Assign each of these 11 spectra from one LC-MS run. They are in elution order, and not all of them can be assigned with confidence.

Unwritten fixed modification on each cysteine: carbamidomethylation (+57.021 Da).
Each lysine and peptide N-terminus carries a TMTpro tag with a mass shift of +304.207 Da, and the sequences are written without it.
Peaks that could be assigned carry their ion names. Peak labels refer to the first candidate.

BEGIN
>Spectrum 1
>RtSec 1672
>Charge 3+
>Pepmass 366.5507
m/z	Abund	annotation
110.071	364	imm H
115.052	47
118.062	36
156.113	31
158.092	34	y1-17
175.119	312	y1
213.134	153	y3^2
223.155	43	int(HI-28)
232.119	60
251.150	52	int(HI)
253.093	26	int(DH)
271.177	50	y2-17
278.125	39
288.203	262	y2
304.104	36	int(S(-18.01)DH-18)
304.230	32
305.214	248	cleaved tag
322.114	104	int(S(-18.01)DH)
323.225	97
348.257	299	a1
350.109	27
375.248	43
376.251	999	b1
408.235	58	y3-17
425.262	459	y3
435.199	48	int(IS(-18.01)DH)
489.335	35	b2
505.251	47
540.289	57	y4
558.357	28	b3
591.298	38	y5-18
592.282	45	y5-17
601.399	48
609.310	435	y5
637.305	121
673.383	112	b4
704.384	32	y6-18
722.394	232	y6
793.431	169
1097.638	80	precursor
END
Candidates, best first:
#1 AIS(-18.01)DHIR (75%)
#2 AISD(-18.01)HIR (10%)

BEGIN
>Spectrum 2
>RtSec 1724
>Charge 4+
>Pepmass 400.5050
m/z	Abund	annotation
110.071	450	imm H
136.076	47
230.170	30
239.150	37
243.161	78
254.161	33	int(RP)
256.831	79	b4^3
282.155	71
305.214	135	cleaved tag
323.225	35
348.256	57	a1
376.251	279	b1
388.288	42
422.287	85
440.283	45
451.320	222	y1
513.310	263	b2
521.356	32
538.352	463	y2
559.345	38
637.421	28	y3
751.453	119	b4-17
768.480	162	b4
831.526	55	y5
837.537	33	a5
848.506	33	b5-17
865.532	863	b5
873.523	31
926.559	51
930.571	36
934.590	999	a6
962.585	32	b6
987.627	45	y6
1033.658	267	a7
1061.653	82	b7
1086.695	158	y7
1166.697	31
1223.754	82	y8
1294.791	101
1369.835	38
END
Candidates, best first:
#1 AHVRPPVSK (99%)

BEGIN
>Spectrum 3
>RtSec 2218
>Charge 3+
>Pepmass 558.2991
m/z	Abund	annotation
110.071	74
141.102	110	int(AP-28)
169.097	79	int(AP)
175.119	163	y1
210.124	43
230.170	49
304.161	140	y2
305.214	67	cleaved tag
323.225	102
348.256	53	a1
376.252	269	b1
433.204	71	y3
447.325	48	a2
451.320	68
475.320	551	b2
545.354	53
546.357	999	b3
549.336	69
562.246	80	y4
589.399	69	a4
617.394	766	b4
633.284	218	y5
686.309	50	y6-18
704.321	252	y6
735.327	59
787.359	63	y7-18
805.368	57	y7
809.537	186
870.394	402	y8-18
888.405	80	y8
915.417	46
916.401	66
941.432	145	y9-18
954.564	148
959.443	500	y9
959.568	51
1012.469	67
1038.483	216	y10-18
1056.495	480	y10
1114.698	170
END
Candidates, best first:
#1 AVAAPAT(-18.01)TAAEEER (70%)
#2 AVAAPATT(-18.01)AAEEER (20%)

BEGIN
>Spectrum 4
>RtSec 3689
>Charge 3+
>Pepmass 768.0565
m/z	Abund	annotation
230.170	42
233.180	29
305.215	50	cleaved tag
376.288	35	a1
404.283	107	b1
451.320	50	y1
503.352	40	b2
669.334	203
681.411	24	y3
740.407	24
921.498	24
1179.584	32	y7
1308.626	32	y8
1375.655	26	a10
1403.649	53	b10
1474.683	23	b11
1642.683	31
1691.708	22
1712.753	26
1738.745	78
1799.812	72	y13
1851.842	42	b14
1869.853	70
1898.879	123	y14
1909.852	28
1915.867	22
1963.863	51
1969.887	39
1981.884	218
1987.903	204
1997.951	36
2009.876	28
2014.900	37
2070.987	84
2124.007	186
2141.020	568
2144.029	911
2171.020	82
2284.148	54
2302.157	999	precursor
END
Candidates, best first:
#1 VVSSTSEEEEAFTEK with a sodium ion in place of a proton (+21.982 Da); the site is not settled (40%)

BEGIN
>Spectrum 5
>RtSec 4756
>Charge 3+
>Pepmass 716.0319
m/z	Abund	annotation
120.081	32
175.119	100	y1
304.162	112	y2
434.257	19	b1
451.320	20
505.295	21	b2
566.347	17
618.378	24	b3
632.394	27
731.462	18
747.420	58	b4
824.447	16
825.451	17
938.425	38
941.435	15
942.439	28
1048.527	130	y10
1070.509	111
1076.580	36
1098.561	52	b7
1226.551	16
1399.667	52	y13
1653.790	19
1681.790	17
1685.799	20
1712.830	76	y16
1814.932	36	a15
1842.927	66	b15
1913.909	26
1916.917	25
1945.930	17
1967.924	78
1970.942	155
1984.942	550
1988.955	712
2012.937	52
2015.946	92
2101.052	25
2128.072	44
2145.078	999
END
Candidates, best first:
#1 EALELTDTGLLSGSEER and a sodium ion in place of a proton (+21.982 Da), position not fixed by the fragments (40%)

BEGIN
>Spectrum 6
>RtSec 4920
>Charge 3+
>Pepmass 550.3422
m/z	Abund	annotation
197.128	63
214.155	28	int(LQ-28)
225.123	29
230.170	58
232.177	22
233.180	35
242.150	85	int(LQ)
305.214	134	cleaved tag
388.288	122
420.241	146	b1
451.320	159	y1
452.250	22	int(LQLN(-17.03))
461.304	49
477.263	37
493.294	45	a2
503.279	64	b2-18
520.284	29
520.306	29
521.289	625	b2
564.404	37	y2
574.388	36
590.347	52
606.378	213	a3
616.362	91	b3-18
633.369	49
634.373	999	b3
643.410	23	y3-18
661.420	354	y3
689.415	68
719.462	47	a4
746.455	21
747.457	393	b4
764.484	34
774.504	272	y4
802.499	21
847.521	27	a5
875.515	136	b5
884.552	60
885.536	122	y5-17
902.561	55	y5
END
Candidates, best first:
#1 DTILQLN(-17.03)LK (75%)

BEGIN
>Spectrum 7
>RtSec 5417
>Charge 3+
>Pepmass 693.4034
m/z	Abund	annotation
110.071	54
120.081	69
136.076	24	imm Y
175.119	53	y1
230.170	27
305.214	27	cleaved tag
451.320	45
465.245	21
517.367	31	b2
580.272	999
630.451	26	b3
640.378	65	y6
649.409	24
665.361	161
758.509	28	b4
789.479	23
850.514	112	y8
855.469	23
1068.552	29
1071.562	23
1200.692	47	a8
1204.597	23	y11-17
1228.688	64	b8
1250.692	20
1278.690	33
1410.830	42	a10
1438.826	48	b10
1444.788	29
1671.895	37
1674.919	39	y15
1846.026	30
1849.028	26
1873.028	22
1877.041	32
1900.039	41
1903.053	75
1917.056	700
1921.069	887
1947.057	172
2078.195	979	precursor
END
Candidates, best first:
#1 VLIQVGYEPLPPTIGR + a sodium ion in place of a proton (+21.982 Da) (site open) (40%)

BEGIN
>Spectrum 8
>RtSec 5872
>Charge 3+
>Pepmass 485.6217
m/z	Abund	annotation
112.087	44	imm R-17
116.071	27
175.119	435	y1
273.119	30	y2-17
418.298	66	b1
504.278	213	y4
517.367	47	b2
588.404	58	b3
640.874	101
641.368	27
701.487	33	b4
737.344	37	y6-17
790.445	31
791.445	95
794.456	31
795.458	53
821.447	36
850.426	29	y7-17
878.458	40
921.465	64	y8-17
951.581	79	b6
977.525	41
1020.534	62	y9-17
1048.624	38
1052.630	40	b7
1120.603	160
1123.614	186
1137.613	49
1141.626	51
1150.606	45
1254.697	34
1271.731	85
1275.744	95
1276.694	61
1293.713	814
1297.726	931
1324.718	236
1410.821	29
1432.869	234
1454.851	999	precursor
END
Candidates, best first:
#1 LVALLDTLDR plus a sodium ion in place of a proton (+21.982 Da), site not determined (90%)

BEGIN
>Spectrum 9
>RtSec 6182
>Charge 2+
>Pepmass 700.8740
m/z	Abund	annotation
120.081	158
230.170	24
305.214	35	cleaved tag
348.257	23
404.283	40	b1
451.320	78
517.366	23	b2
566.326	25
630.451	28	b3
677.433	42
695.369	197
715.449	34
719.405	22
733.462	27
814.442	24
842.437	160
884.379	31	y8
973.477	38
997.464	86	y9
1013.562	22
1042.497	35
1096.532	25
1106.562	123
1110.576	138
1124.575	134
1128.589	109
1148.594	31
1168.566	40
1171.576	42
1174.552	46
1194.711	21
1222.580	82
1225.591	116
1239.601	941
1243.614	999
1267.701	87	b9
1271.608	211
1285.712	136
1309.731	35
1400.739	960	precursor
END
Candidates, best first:
#1 VLLILCGGDD + a sodium ion in place of a proton (+21.982 Da) (site open) (40%)

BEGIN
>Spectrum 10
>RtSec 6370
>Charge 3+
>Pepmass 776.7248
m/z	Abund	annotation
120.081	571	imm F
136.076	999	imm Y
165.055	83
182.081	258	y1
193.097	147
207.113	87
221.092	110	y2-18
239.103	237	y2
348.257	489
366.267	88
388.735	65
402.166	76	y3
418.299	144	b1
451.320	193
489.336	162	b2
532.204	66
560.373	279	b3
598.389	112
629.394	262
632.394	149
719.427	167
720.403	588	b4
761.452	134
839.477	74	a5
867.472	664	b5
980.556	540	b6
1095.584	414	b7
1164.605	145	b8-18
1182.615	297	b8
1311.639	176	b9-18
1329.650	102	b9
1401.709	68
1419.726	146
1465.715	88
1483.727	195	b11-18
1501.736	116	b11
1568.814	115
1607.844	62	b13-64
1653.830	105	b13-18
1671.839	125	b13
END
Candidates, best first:
#1 LAACFLDSM(+15.99)ATLGLAAYGY (99%)

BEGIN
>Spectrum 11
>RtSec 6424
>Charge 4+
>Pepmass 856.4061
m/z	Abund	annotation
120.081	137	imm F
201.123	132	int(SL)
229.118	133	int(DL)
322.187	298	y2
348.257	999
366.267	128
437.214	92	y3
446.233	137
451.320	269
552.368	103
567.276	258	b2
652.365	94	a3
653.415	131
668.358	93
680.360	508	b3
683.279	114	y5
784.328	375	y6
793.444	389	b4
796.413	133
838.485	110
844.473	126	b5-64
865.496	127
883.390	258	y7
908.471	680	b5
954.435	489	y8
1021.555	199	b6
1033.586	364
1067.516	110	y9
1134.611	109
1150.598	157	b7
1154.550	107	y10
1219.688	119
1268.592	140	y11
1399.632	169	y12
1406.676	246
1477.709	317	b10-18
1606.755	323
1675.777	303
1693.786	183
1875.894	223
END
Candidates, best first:
#1 M(+15.99)DLIDLEDETIDAEVMNSLAVTMDDFR as its M+1 isotope (99%)

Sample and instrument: The sample was obtained from Rattus norvegicus. Conditions of this sample: material: hippocampus; time: aged (70 weeks old at start); tmt mix: ethanol gavage and water gavage rats; fraction: 13. Digest: trypsin. Instrument of acquisition: Q Exactive HF.